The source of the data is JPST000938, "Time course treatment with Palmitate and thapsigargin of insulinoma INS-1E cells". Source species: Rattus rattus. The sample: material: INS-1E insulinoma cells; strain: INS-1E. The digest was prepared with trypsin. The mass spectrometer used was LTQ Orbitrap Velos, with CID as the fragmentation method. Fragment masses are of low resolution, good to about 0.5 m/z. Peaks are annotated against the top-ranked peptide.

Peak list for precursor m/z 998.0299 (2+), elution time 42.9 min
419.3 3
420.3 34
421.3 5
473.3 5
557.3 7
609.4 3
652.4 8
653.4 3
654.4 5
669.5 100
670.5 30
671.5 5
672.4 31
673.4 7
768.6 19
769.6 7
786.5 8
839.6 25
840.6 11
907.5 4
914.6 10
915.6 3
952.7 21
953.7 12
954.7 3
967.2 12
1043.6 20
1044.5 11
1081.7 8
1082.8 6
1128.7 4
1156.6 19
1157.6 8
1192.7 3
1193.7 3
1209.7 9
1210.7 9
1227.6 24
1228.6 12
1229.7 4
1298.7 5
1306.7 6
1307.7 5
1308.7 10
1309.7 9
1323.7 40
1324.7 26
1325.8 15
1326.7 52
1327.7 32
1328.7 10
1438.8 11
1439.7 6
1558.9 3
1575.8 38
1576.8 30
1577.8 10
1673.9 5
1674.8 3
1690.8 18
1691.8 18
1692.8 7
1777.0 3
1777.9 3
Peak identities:
* 473.3 = y4
* 669.5 = y6 +PV
* 768.6 = y7 +V
* 839.6 = y8 +A
* 952.7 = y9 +I
* 1081.7 = y10 +E
* 1209.7 = y11 +Q
* 1323.7 = y12 +N
* 1438.8 = y13 +D
* 1575.8 = y14 +H
* 420.3 = b1 +(itraq8)-D
* 557.3 = b2 +H
* 672.4 = b3 +D
* 786.5 = b4 +N
* 914.6 = b5 +Q
* 1043.6 = b6 +E
* 1156.6 = b7 +I
* 1227.6 = b8 +A
* 1326.7 = b9 +V
* 652.4 = y6-NH3
* 1192.7 = y11-NH3
* 1306.7 = y12-NH3
* 1558.9 = y14-NH3
* 654.4 = b3-H2O
* 1210.7 = b8-NH3
* 1308.7 = b9-H2O
* 1128.7 = a7
* 1298.7 = a9
* 421.3 = b1 M+1
* 653.4 = y6-NH3 M+1
* 670.5 = y6 M+1
* 673.4 = b3 M+1
* 769.6 = y7 M+1
* 840.6 = y8 M+1
* 915.6 = b5 M+1
* 953.7 = y9 M+1
* 1044.5 = b6 M+1
* 1082.8 = y10 M+1
* 1157.6 = b7 M+1
* 1193.7 = y11-NH3 M+1
* 1228.6 = b8 M+1
* 1307.7 = y12-NH3 M+1
* 1324.7 = y12 M+1
* 1327.7 = b9 M+1
* 1439.7 = y13 M+1
Top hit: (itraq8)-DHDNQEIAVPVANLR
Conf.: almost certain, 99%
PTMs: an iTRAQ 8-plex tag on the N-terminus
Molecular formula: C78[13C]7H139N26[15N]O28
Error: -1.8 ppm
Matched intensity: 81%
Bond coverage: 10 of 14
Precursor neutral mass: 1994.045 Da